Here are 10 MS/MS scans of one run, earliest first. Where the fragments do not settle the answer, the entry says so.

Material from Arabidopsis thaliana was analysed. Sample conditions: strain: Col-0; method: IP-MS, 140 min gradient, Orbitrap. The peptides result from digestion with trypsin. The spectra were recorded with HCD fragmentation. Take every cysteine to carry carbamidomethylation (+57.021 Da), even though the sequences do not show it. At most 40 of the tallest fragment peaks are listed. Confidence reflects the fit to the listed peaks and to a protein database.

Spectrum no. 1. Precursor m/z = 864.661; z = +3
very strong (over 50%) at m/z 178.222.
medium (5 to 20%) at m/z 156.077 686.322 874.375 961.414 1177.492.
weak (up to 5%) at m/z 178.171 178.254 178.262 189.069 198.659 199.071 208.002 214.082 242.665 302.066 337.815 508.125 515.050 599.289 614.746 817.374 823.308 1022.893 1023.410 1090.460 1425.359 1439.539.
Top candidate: GMSGSEGGM(ox)SGSEGGMSESGMSGSGGGKH
Probability: 0.55
Other contenders: GMSGSEGGMSGSEGGM(ox)SESGMSGSGGGKH (0.25); GM(ox)SGSEGGMSGSEGGMSESGMSGSGGGKH (0.05)
Localization is not certain.
Observed mass: 2590.961 Da
Ions assigned for the leading candidate:
156.077 y1
599.289 y7
686.322 y8
817.374 y9
874.375 y10
961.414 y11
1090.460 y12
1177.492 y13
189.069 b2

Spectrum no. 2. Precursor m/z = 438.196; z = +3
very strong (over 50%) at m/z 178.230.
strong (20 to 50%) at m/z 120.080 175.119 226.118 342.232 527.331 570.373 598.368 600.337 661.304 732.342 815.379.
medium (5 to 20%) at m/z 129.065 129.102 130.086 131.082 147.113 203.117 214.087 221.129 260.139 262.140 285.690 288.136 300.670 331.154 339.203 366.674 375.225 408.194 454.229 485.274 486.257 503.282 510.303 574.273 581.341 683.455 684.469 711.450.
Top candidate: GAGTFM(ox)ASHFDR
Probability: 0.85
Modified residues: oxidation on M6
Calculated monoisotopic mass: 1311.5666 Da
Matched intensity: 27%
Observed mass: 1311.566 Da
Order taken from the database: G1-A2, G3-M6, H9-D11
Ions assigned:
175.119 y1
574.273 y4
661.304 y5
331.154 y5^2
732.342 y6
366.674 y6^2
129.065 b2
815.379 y7-CH4SO
120.080 immonium F

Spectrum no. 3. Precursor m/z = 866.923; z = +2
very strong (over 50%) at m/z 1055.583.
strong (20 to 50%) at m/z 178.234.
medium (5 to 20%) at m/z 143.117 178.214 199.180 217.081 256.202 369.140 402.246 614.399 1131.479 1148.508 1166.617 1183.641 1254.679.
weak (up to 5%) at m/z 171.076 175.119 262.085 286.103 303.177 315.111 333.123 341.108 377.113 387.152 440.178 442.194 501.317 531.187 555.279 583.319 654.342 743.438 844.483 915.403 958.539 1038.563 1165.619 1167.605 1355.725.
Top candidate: TDCTAQPNTELVVQR with an M+1 precursor
Probability: 0.99
Modified residues: only the fixed ones
Calculated monoisotopic mass: 1730.8257 Da
Matched intensity: 63%
Observed mass: 1731.831 Da (M+1 peak)
Order taken from the database: T1-D2
Ions assigned:
175.119 y1
303.177 y2
402.246 y3
501.317 y4
614.399 y5
743.438 y6
844.483 y7
958.539 y8
1055.583 y9
1183.641 y10
1254.679 y11
1355.725 y12
217.081 b2
377.113 b3
1038.563 y9-NH3
1165.619 y10-H2O
1166.617 y10-NH3
583.319 y10-H2O^2
531.187 b5-H2O
262.085 internal-CT
315.111 internal-CTA-H2O
333.123 internal-CTA
442.194 internal-PNTE
555.279 internal-PNTEL
654.342 internal-PNTELV

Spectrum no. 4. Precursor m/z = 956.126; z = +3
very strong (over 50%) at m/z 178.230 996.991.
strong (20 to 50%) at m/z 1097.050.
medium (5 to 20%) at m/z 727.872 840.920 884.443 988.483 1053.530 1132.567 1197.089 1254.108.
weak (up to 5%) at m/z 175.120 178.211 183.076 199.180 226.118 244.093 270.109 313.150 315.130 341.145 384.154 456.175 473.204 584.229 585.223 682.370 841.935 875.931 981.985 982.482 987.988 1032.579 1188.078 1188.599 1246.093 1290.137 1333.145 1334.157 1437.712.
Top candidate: EASANEASLPQSPEPVSASEANPSPSRR with an M+1 precursor
Probability: 0.90
Modified residues: none
Calculated monoisotopic mass: 2864.3537 Da
Matched intensity: 72%
Observed mass: 2865.356 Da (M+1 peak)
Order taken from the database: E1-A2, S3-A4, P10-Q11, P13-E14, P15-R27
Ions assigned:
175.120 y1
727.872 y14^2
840.920 y16^2
884.443 y17^2
996.991 y19^2
1053.530 y20^2
1097.050 y21^2
1132.567 y22^2
1197.089 y23^2
1254.108 y24^2
1333.145 y26^2
473.204 b5
682.370 y6-NH3
1437.712 y14-NH3
987.988 y19-H2O^2
988.483 y19-NH3^2
1188.078 y23-H2O^2
183.076 b2-H2O
270.109 b3-H2O
341.145 b4-H2O
456.175 b5-NH3
584.229 b6-H2O
226.118 internal-PQ
244.093 internal-NE
313.150 internal-PQS
315.130 internal-ANE

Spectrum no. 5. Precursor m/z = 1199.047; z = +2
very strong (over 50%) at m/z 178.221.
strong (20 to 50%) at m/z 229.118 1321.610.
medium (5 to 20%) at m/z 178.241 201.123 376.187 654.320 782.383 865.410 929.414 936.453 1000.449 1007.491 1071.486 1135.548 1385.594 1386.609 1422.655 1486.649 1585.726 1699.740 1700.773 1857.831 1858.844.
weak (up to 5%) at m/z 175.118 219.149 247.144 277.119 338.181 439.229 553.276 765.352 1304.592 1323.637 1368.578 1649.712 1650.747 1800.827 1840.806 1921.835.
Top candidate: VEFVGTNYTGEQAAM(ox)QTNTYR with an M+1 precursor
Probability: 0.99
Modified residues: oxidation on M15
Calculated monoisotopic mass: 2395.0750 Da
Matched intensity: 61%
Observed mass: 2396.079 Da (M+1 peak)
Order taken from the database: V1-E2, G5-N7, G10-Q12
Ions assigned:
175.118 y1
338.181 y2
439.229 y3
553.276 y4
654.320 y5
782.383 y6
929.414 y7
1000.449 y8
1071.486 y9
1385.594 y12
1486.649 y13
1649.712 y14
1921.835 y17
229.118 b2
376.187 b3
765.352 y6-NH3
865.410 y7-CH4SO
936.453 y8-CH4SO
1007.491 y9-CH4SO
1135.548 y10-CH4SO
1321.610 y12-CH4SO
1368.578 y12-NH3
1422.655 y13-CH4SO
1585.726 y14-CH4SO
1857.831 y17-CH4SO
201.123 a2
1386.609 y12 M+1
1858.844 y17-CH4SO M+1

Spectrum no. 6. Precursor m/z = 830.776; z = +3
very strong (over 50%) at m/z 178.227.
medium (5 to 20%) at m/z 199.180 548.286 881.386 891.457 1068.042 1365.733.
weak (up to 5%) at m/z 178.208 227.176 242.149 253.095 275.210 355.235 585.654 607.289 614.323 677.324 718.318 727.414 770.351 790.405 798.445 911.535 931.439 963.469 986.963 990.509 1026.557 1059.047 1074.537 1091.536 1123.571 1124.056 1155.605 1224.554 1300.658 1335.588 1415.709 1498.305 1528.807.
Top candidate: IIQPIGSHDYPIEDLALSHDKK with an M+1 precursor
Probability: 0.99
Modified residues: none
Calculated monoisotopic mass: 2488.2962 Da
Matched intensity: 30%
Observed mass: 2489.306 Da (M+1 peak)
Order taken from the database: P4-D9, P11-I12, S18-D20
Ions assigned:
275.210 y2
614.323 y5
727.414 y6
798.445 y7
911.535 y8
1026.557 y9
1155.605 y10
1365.733 y12
1528.807 y13
1068.042 y19^2
227.176 b2
355.235 b3
1059.047 y19-H2O^2
1123.571 y20-NH3^2
199.180 a2
607.289 internal-PIGSHD

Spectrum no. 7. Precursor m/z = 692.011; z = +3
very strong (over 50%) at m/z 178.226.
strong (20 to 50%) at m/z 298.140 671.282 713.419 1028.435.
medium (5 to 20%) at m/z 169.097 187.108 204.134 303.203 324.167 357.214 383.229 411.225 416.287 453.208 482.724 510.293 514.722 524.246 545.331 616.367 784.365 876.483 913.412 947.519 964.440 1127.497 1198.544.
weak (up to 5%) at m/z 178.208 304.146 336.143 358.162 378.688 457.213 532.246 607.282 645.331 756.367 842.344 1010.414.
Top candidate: SVHEAM(ox)LEDVAYPAEIVGK
Probability: 0.99
Modified residues: oxidation on M6
Calculated monoisotopic mass: 2073.0089 Da
Matched intensity: 70%
Observed mass: 2073.011 Da
Order taken from the database: S1-V2, G18-K19
Ions assigned:
204.134 y2
303.203 y3
416.287 y4
545.331 y5
616.367 y6
713.419 y7
357.214 y7^2
876.483 y8
947.519 y9
187.108 b2
324.167 b3
453.208 b4
524.246 b5
671.282 b6
336.143 b6^2
784.365 b7
913.412 b8
1028.435 b9
514.722 b9^2
1127.497 b10
1198.544 b11
169.097 b2-H2O
607.282 b6-CH4SO
964.440 b9-CH4SO
756.367 a7
298.140 internal-PAE
358.162 internal-LED
411.225 internal-PAEI
510.293 internal-PAEIV

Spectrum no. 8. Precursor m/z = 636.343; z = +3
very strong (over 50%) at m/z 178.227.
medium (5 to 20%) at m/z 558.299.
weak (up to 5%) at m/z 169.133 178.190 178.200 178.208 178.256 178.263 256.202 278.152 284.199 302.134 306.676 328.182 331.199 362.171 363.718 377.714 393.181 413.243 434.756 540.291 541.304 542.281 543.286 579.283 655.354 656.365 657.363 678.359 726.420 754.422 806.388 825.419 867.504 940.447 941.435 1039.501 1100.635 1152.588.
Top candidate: RKGTDPVIVDFVSVDMK with an M+1 precursor
Probability: 0.99
Modified residues: none
Calculated monoisotopic mass: 1905.0030 Da
Matched intensity: 22%
Observed mass: 1906.007 Da (M+1 peak)
Order taken from the database: R1-D5, S13-V14, M16-K17
Ions assigned:
278.152 y2
393.181 y3
579.283 y5
678.359 y6
825.419 y7
940.447 y8
1039.501 y9
1152.588 y10
558.299 b5
655.354 b6
328.182 b6^2
754.422 b7
377.714 b7^2
867.504 b8
541.304 b10^2
540.291 b5-H2O
302.134 internal-SVD
362.171 internal-VDF

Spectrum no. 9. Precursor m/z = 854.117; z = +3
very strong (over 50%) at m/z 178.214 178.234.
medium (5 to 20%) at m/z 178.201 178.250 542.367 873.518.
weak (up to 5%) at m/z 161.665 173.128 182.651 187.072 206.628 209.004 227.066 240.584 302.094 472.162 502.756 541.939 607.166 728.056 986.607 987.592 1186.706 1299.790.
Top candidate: EDGEPVGYNDALITVLPSFPGIKK with an M+1 precursor
Probability: 0.45
Other contenders: EDGEPVGYNDALISILPSFPGIKK with an M+1 precursor (0.45)
More than one sequence is compatible with the scan.
Observed mass: 2559.329 Da (M+1 peak)
Ions assigned for the leading candidate:
542.367 y5
873.518 y8
986.607 y9
1186.706 y11
1299.790 y12
302.094 b3
227.066 b2-H2O

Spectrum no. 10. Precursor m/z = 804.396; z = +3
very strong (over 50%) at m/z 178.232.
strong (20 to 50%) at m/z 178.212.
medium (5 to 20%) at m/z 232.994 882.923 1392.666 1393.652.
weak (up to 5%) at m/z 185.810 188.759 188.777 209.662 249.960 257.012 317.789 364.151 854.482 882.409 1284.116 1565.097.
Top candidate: LASEFVEEISCGAYHVAALTSR with an M+1 precursor
Probability: 0.60
Observed mass: 2410.166 Da (M+1 peak)
Ions assigned:
854.482 y8
1392.666 y13
882.409 y16^2
1393.652 b13